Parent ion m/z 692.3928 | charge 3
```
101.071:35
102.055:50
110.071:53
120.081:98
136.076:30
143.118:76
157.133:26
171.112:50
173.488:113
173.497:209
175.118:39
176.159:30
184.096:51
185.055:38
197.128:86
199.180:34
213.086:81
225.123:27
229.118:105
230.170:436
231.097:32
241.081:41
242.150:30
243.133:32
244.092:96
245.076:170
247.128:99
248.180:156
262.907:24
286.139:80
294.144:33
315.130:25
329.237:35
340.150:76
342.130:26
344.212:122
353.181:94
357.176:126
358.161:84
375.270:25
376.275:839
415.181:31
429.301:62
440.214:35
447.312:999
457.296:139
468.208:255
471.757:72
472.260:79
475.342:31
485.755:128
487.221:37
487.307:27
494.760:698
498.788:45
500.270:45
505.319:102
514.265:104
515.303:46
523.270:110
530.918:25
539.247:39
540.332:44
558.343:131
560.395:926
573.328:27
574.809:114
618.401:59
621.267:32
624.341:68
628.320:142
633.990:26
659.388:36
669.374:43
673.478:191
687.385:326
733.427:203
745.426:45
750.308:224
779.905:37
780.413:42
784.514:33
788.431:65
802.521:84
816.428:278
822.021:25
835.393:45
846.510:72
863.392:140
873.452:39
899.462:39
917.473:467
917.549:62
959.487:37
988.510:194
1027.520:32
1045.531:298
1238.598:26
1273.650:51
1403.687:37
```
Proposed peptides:
- [TMT6plex]-NLTEELAGLDETIAK[TMT6plex]: 99%
Modifications: a TMT 6/10/11-plex tag on the N-terminus and a TMT 6/10/11-plex tag on K15
Elemental formula: C85[13C]8H157N19[15N]2O31
Precursor neutral mass: 2074.157 Da
Fragment assignments: [(447.312, "y(2)"), (560.395, "y(3)"), (376.275, "y(1)"), (230.170, "tag ion"), (687.385, "b(4)"), (816.428, "b(5)"), (457.296, "b(2)"), (558.343, "b(3)"), (357.176, "int AGLD"), (344.212, "b(1)"), (358.161, "int LDE"), (286.139, "int GLD"), (340.150, "int LDE-H2O"), (788.431, "a(5)"), (429.301, "a(2)"), (102.055, "imm(E)"), (540.332, "b(3)-H2O"), (669.374, "b(4)-H2O"), (659.388, "a(4)"), (415.181, "int GLDE"), (242.150, "int LAG")]

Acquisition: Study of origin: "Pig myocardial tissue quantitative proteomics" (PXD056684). Species: Sus scrofa domesticus. Sample conditions: strain: Large White; material: myocardial tissue. The digest was prepared with trypsin. The fragmentation method was HCD, and the measurements were made on Orbitrap Fusion.